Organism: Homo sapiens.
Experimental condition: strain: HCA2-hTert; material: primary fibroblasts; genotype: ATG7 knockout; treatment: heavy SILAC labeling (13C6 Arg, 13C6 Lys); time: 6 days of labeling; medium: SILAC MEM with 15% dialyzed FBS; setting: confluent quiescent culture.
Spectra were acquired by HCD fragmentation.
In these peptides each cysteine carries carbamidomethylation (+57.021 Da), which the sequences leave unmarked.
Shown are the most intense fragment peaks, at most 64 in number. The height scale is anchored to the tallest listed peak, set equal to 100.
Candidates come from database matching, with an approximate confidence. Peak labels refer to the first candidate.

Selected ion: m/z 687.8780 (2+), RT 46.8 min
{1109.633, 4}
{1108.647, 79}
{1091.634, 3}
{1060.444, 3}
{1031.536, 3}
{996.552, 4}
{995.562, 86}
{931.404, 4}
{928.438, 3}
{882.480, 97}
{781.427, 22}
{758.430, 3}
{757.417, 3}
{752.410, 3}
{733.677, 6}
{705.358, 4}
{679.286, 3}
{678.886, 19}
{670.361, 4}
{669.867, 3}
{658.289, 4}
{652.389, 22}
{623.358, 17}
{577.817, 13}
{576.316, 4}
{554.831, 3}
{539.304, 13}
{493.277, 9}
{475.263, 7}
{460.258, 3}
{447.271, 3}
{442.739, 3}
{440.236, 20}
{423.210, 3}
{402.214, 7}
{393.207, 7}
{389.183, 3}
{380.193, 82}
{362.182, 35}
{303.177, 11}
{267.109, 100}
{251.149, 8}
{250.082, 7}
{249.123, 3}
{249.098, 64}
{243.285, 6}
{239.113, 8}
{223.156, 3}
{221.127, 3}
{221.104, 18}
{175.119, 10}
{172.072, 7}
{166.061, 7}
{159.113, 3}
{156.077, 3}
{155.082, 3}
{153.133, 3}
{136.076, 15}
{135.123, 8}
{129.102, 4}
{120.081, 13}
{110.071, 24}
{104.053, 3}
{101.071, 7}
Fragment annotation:
imm(Q)	101.071
imm(H)	110.071
y1	175.119
int HL-CO	223.156
a2	239.113
b2-H2O	249.098
int HL	251.149
b2	267.109
y2	303.177
b3	380.193
y3-NH3	423.210
y3	440.236
b4-H2O	475.263
b4	493.277
y4	539.304
y9^2+	554.831
b5-H2O	576.316
y10^2+	623.358
y5	652.389
b6-H2O	705.358
y6	781.427
y7	882.480
y8	995.562
y9	1108.647
Interpretation: EHLITELVHQR
ID confidence: confident
PTMs: none
Chemical formula: C60H99N19O18
Monoisotopic mass: 1373.7415 Da
Matched intensity: 74%
Bond coverage: 10 of 10
Protein: Cytoplasmic dynein 1 heavy chain 1 (DYNC1H1, Q14204)